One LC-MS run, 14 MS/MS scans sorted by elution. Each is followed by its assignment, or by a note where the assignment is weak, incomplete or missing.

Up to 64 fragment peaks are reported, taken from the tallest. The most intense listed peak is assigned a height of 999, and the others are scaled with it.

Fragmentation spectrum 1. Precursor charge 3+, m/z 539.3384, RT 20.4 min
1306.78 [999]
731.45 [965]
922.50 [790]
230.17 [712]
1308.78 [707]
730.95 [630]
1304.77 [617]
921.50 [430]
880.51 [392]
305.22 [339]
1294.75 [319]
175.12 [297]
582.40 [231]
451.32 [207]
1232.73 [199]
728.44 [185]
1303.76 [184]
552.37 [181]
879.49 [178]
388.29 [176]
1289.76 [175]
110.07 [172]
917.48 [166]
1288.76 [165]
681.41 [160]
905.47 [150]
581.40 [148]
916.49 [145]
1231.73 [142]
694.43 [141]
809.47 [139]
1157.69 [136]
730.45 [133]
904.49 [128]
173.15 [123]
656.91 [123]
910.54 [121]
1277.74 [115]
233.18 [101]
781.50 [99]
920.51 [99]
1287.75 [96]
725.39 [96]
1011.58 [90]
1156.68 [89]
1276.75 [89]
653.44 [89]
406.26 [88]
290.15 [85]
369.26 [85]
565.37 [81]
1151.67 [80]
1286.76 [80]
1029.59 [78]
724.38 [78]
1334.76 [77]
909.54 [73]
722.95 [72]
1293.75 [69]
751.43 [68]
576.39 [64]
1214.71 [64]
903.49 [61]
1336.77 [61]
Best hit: [TMTpro]-K[TMTpro]GAGEGGK[TMTpro]
Posterior probability: 0.90
Other contenders: nothing close
Elemental formula: C52[13C]21H125N13[15N]6O20
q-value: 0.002
Source protein: Forkhead box protein G1 (Foxg1, Q60987)
Organism: Mus musculus
Order taken from the database: G2-A3, G4-E5
Interpreted peaks: 305.22 tag ion, 369.26 b1²⁺, 451.32 y1, 565.37 y3, 751.43 y5, 879.49 y7

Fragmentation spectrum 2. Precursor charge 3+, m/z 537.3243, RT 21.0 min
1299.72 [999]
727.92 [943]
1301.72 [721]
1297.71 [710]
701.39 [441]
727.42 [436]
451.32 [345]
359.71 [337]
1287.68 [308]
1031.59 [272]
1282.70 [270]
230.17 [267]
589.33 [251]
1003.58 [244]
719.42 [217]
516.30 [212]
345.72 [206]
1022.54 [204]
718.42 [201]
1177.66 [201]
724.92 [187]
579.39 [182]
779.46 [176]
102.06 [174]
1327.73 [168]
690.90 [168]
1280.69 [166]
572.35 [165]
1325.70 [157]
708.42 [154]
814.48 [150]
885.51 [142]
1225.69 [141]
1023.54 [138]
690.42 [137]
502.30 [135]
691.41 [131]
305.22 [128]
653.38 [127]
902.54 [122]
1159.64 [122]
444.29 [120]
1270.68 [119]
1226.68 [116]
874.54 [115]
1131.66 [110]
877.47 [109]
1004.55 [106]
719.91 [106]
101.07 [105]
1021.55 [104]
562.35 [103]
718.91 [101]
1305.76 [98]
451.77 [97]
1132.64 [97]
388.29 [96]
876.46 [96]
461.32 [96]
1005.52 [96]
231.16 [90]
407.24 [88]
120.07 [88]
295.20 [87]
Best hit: [TMTpro]-RQEIAEQK[TMTpro]
Posterior probability: 0.99
Other contenders: nothing close
Elemental formula: C57[13C]14H122N16[15N]4O21
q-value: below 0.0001
Order taken from the database: Q2-E3
Interpreted peaks: 101.07 imm Q, 102.06 imm E, 231.16 b1²⁺, 305.22 tag ion, 359.71 b3²⁺, 451.32 y1, 451.77 b5²⁺, 461.32 b1, 502.30 y6-H2O²⁺, 516.30 b6²⁺, 562.35 y2-NH3, 572.35 b2-NH3, 579.39 y2, 690.42 a3, 701.39 b3-NH3, 708.42 y3, 718.42 b3, 779.46 y4, 814.48 b4-NH3, 874.54 y5-H2O, 885.51 b5-NH3, 902.54 b5, 1003.58 y6-H2O, 1031.59 b6, 1131.66 a7, 1159.64 b7

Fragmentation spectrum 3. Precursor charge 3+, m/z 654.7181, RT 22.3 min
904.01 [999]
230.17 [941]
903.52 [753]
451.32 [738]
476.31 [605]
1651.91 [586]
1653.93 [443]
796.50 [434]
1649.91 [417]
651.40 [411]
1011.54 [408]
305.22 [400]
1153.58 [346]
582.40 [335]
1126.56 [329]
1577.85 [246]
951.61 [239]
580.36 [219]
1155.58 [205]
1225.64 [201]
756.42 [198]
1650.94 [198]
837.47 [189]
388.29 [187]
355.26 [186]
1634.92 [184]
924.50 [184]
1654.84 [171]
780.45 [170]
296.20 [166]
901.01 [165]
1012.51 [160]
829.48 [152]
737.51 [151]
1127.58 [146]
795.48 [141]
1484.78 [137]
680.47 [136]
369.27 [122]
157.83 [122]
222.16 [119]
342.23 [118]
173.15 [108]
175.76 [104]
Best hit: [TMTpro]-K[TMTpro]VDSSGEAEK[TMTpro]
Posterior probability: 0.99
Other contenders: nothing close
Elemental formula: C66[13C]21H147N15[15N]6O28
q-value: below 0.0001
Source protein: HECT-type E3 ubiquitin transferase (Herc1, E9PZP8)
Organism: Mus musculus
Order taken from the database: none
Interpreted peaks: 305.22 tag ion, 369.27 b1²⁺, 451.32 y1, 476.31 b3²⁺, 580.36 y2, 651.40 y3, 737.51 b1, 756.42 b9²⁺, 780.45 y4, 837.47 y5, 924.50 y6, 951.61 b3, 1011.54 y7, 1126.56 y8, 1225.64 y9

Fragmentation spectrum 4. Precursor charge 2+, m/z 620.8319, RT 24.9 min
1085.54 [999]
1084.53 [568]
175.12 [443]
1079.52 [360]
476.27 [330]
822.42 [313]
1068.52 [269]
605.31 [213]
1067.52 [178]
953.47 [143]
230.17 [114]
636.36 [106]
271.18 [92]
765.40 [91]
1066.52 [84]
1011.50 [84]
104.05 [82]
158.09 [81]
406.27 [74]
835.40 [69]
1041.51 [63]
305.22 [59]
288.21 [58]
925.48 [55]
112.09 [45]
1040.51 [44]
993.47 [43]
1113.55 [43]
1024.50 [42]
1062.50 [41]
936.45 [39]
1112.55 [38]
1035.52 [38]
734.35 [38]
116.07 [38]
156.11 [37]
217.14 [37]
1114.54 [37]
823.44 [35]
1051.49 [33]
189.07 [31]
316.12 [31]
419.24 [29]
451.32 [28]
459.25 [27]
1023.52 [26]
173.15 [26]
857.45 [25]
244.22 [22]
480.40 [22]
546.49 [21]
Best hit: [TMTpro]-TTEEGMIR
Posterior probability: 0.99
Other contenders: nothing close
Elemental formula: C45[13C]7H90N12[15N]2O18S
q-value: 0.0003
Source protein: Glutamate receptor 1 (Gria1, P23818)
Organism: Mus musculus
Order taken from the database: none
Interpreted peaks: 104.05 imm M, 112.09 imm R-NH3, 158.09 y1-NH3, 175.12 y1, 271.18 y2-NH3, 288.21 y2, 305.22 tag ion, 316.12 internal-EEG, 406.27 b1, 419.24 y3, 459.25 y4-NH3, 476.27 y4, 605.31 y5, 636.36 b3, 734.35 y6, 765.40 b4, 822.42 b5, 835.40 y7, 953.47 b6

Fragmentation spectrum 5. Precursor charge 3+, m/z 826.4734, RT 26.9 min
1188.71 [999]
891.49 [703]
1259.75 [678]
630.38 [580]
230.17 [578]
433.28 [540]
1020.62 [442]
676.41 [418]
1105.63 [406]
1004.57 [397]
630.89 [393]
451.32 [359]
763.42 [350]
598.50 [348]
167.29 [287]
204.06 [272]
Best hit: [TMTpro]-QTAASAGLVDAPAPSAASRK[TMTpro]
Posterior probability: 0.90
Other contenders: nothing close
Elemental formula: C94[13C]14H183N27[15N]4O34
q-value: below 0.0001
Source protein: Synapsin-2 (Syn2, Q64332)
Organism: Mus musculus
Order taken from the database: T2-A4, A6-G7, V9-D10, P12-A13, P14-R19
Interpreted peaks: 433.28 b1, 451.32 y1, 630.38 y10²⁺, 676.41 b4, 763.42 b5, 891.49 b7, 1004.57 b8, 1020.62 y7, 1188.71 y9, 1259.75 y10

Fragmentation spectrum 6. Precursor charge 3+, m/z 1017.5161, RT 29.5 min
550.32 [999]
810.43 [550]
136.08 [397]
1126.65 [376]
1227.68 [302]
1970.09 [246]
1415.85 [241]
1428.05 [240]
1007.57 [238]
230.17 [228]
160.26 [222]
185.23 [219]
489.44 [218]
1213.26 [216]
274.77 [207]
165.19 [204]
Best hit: [TMTpro]-GSTPYSQDSAYSSSTTSTSFK[TMTpro]PR
Posterior probability: 0.60
Other contenders: nothing close
Interpreted peaks: 136.08 imm Y, 550.32 b3, 810.43 b5, 1126.65 y7, 1227.68 y8

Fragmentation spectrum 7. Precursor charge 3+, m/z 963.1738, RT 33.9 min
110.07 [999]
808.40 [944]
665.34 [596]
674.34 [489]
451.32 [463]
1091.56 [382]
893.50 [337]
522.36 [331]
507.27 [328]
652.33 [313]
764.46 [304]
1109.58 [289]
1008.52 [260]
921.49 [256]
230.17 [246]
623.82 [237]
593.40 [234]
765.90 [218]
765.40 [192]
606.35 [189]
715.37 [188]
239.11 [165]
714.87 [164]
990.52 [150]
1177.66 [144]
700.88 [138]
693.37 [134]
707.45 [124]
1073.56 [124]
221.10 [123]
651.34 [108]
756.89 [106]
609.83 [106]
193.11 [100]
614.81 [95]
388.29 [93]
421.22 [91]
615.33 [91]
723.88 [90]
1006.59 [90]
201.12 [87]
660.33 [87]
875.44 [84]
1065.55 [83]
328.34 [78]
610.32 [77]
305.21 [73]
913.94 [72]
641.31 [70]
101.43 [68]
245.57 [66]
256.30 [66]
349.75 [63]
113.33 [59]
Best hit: [TMTpro]-SDVSDISTHTVTYGNIEGNAAK[TMTpro]
Posterior probability: 0.99
Other contenders: nothing close
Elemental formula: C111[13C]14H201N29[15N]4O44
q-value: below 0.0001
Source protein: Glutamate receptor ionotropic, NMDA 2B (Grin2b, Q01097)
Organism: Mus musculus
Order taken from the database: S1-D2, T12-Y13, G14-N15
Interpreted peaks: 110.07 imm H, 201.12 internal-IS, 221.10 internal-TH-H2O, 239.11 internal-TH, 305.21 tag ion, 451.32 y1, 507.27 b2, 522.36 y2, 593.40 y3, 606.35 b3, 614.81 b9-H2O²⁺, 623.82 b9²⁺, 665.34 b10-H2O²⁺, 674.34 b10²⁺, 693.37 b4, 707.45 y4, 714.87 b11-H2O²⁺, 715.37 b11-H2O²⁺ isotope, 723.88 b11²⁺, 764.46 y5, 765.40 b12-H2O²⁺, 808.40 b5, 875.44 b14-H2O²⁺, 893.50 y6, 921.49 b6, 990.52 b7-H2O, 1006.59 y7, 1008.52 b7, 1091.56 b8-H2O, 1109.58 b8, 1177.66 y9

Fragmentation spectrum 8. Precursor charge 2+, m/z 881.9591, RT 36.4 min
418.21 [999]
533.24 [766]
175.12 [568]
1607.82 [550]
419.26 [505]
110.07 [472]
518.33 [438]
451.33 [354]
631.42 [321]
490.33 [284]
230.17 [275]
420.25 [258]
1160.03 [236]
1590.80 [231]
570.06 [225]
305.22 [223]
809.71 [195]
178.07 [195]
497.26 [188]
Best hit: [TMTpro]-NVLFSHLDDNER
Posterior probability: 0.99
Other contenders: nothing close
Elemental formula: C70[13C]7H120N20[15N]2O25
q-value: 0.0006
Order taken from the database: F4-D8, N10-E11
Interpreted peaks: 110.07 imm H, 175.12 y1, 305.22 tag ion, 418.21 y3, 419.26 b1, 490.33 a2, 518.33 b2, 533.24 y4, 631.42 b3

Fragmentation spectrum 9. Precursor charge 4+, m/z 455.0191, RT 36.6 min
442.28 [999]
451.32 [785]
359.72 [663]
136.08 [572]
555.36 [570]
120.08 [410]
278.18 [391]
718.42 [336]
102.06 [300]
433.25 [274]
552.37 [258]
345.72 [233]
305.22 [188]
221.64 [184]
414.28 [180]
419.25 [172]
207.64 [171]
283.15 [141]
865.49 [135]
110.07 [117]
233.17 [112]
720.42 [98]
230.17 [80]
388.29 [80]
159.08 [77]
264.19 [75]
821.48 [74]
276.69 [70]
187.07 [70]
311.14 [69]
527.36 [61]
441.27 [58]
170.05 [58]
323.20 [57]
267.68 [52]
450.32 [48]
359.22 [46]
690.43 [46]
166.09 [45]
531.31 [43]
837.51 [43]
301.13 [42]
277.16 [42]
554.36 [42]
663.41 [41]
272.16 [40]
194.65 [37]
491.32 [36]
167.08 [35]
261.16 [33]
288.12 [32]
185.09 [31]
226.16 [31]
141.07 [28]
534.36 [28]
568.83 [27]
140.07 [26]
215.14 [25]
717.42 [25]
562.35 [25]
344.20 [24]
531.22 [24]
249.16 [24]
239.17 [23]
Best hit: [TMTpro]-HIYFITGETK[TMTpro]
Posterior probability: 0.99
Other contenders: nothing close
Elemental formula: C73[13C]14H135N15[15N]4O22
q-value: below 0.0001
Source protein: Heat shock protein HSP 90-alpha (Hsp90aa1, P07901)
Organism: Mus musculus
Order taken from the database: I5-G7
Interpreted peaks: 102.06 imm E, 110.07 imm H, 120.08 imm F, 136.08 imm Y, 141.07 internal-TG-H2O, 159.08 internal-TG, 187.07 internal-GE, 215.14 internal-IT, 221.64 b1²⁺, 226.16 y1²⁺, 233.17 internal-FI-CO, 249.16 internal-IY-CO, 261.16 internal-FI, 267.68 y2-H2O²⁺, 272.16 internal-ITG, 276.69 y2²⁺, 277.16 internal-IY, 278.18 b2²⁺, 283.15 internal-YF-CO, 288.12 internal-TGE, 305.22 tag ion, 311.14 internal-YF, 359.72 b3²⁺, 414.28 a1, 433.25 b4²⁺, 442.28 b1, 451.32 y1, 527.36 a2, 531.31 b6-H2O²⁺, 534.36 y2-H2O, 552.37 y2, 555.36 b2, 568.83 b7²⁺, 663.41 y3-H2O, 690.43 a3, 718.42 b3, 720.42 y4-H2O, 821.48 y5-H2O, 865.49 b4

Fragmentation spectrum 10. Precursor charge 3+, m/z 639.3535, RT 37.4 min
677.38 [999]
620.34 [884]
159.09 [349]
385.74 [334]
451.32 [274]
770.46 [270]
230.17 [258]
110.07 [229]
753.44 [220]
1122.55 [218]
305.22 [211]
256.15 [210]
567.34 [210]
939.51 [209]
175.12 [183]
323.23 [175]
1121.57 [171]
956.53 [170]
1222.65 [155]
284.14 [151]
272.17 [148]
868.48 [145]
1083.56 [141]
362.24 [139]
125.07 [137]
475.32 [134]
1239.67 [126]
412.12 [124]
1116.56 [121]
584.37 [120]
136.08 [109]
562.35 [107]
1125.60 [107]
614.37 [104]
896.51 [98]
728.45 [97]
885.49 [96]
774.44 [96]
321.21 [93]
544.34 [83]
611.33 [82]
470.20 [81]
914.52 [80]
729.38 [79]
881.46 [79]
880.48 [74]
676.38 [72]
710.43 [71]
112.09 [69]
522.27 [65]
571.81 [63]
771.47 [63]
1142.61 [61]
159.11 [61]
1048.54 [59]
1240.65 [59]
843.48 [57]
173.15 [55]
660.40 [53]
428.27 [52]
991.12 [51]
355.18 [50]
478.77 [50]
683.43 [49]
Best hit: [TMTpro]-GLSDPWADSVGVRPR
Posterior probability: 0.99
Other contenders: nothing close
Elemental formula: C78[13C]7H135N23[15N]2O25
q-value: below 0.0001
Source protein: Thyrotropin-releasing hormone-degrading ectoenzyme (Trhde, Q8K093)
Organism: Mus musculus
Order taken from the database: G11-V12
Interpreted peaks: 112.09 imm R-NH3, 159.09 imm W, 175.12 y1, 256.15 internal-PW-CO, 272.17 y2, 284.14 internal-PW, 305.22 tag ion, 355.18 internal-PWA, 362.24 b1, 385.74 y7²⁺, 428.27 y3, 470.20 internal-DPWA, 475.32 b2, 478.77 y9²⁺, 544.34 b3-H2O, 562.35 b3, 567.34 y5-NH3, 571.81 y10²⁺, 584.37 y5, 611.33 y11-H2O²⁺, 620.34 y11²⁺, 677.38 b4, 683.43 y6, 753.44 y7-NH3, 770.46 y7, 774.44 b5, 868.48 y8-NH3, 885.49 y8, 939.51 y9-NH3, 956.53 y9, 1125.60 y10-NH3, 1142.61 y10, 1222.65 y11-NH3, 1239.67 y11

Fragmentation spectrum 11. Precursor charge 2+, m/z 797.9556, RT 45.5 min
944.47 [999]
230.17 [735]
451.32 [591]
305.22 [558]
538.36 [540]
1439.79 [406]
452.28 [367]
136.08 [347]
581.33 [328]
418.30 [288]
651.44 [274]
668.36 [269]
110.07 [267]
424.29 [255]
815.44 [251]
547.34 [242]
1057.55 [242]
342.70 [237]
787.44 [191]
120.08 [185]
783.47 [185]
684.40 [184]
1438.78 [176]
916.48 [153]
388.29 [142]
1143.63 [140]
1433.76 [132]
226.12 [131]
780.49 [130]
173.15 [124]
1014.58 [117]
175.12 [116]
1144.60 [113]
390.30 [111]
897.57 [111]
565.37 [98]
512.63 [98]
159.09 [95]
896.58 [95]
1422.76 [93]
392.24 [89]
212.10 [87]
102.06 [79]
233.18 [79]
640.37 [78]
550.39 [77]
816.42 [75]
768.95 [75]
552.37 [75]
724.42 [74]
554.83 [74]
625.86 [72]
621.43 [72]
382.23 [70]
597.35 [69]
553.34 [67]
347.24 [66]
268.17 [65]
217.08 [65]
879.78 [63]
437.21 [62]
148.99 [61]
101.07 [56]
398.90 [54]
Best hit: [TMTpro]-FESFEISK[TMTpro]
Posterior probability: 0.99
Other contenders: nothing close
Elemental formula: C62[13C]14H117N11[15N]4O21
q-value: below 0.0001
Order taken from the database: none
Interpreted peaks: 102.06 imm E, 120.08 imm F, 217.08 internal-ES, 305.22 tag ion, 382.23 y4-NH3²⁺, 424.29 a1, 451.32 y1, 452.28 b1, 538.36 y2, 553.34 a2, 581.33 b2, 640.37 a3, 651.44 y3, 668.36 b3, 780.49 y4, 787.44 a4, 815.44 b4, 916.48 a5, 944.47 b5, 1014.58 y6, 1057.55 b6, 1143.63 y7, 1144.60 b7

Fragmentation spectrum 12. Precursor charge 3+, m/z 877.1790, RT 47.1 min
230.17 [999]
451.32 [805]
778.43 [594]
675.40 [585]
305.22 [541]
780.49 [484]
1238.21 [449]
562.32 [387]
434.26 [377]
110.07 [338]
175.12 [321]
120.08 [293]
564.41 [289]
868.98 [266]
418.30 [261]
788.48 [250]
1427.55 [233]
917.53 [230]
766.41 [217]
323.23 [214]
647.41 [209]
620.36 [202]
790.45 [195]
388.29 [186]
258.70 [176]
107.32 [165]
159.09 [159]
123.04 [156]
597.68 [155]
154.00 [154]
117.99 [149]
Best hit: [TMTpro]-EQLLEK[TMTpro]EEEISELK[TMTpro]
Posterior probability: 0.99
Other contenders: nothing close
Elemental formula: C98[13C]21H200N20[15N]6O38
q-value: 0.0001
Source protein: Liprin-alpha-2 (Ppfia2, Q8BSS9)
Organism: Mus musculus
Order taken from the database: K6-E9, S11-E12
Interpreted peaks: 305.22 tag ion, 434.26 b1, 451.32 y1, 562.32 b2, 564.41 y2, 647.41 a3, 675.40 b3, 780.49 y4, 788.48 b4, 868.98 b9²⁺, 917.53 b5

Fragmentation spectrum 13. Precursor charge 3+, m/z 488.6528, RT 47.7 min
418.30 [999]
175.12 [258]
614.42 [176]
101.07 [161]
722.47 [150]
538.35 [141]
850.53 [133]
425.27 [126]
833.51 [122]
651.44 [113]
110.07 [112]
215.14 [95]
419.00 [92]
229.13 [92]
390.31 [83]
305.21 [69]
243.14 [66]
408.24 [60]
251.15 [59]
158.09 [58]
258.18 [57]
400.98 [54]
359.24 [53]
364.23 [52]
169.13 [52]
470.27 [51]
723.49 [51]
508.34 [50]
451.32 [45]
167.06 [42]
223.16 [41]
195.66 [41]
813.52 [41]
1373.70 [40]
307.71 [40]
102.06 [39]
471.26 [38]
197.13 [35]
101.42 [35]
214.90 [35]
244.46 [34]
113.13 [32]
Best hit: [TMTpro]-IPVQALLHLR
Posterior probability: 0.99
Other contenders: nothing close
Elemental formula: C62[13C]7H119N17[15N]2O15
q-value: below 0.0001
Source protein: Guanine nucleotide-binding protein-like 1 (Gnl1, P36916)
Organism: Mus musculus
Order taken from the database: P2-V3, H8-L9
Interpreted peaks: 101.07 imm Q, 110.07 imm H, 158.09 y1-NH3, 169.13 internal-PV-CO, 175.12 y1, 197.13 internal-PV, 223.16 internal-LH-CO, 251.15 internal-LH, 305.21 tag ion, 364.23 internal-LLH, 390.31 a1, 408.24 y3-NH3, 418.30 b1, 425.27 y3, 538.35 y4, 614.42 b3, 651.44 y5, 722.47 y6, 813.52 b5, 833.51 y7-NH3, 850.53 y7

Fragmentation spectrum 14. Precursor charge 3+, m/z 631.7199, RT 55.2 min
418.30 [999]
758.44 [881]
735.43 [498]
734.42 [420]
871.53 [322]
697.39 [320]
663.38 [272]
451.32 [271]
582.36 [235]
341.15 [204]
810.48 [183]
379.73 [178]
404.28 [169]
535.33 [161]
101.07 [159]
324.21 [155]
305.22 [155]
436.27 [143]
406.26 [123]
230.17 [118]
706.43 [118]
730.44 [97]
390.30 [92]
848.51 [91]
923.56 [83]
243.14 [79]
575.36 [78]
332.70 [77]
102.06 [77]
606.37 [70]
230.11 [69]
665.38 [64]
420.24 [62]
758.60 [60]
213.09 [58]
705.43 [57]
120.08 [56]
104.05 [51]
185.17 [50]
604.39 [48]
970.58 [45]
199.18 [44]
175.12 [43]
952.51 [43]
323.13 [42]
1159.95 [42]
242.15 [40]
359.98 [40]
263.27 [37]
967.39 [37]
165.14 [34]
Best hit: [TMTpro]-IPDQLVILDMK[TMTpro]
Posterior probability: 0.99
Other contenders: nothing close
Elemental formula: C74[13C]14H151N15[15N]4O23S
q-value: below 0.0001
Source protein: Transmembrane emp24 domain-containing protein 10 (Tmed10, Q9D1D4)
Organism: Mus musculus
Order taken from the database: P2-Q4
Interpreted peaks: 101.07 imm Q, 104.05 imm M, 213.09 internal-PD, 242.15 internal-QL, 305.22 tag ion, 341.15 internal-PDQ, 390.30 a1, 418.30 b1, 451.32 y1, 582.36 y2, 697.39 y3, 730.44 a4, 758.44 b4, 810.48 y4, 871.53 b5, 923.56 y5

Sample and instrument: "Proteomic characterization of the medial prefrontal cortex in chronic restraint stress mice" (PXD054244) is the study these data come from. Taxonomy: Mus musculus. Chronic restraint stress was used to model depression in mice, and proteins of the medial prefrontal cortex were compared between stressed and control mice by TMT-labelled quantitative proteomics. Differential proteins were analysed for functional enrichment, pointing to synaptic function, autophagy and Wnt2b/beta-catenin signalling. Sample details: material: medial prefrontal cortex. The protease used was trypsin. Measurements were performed with Orbitrap Fusion Lumos as the instrument.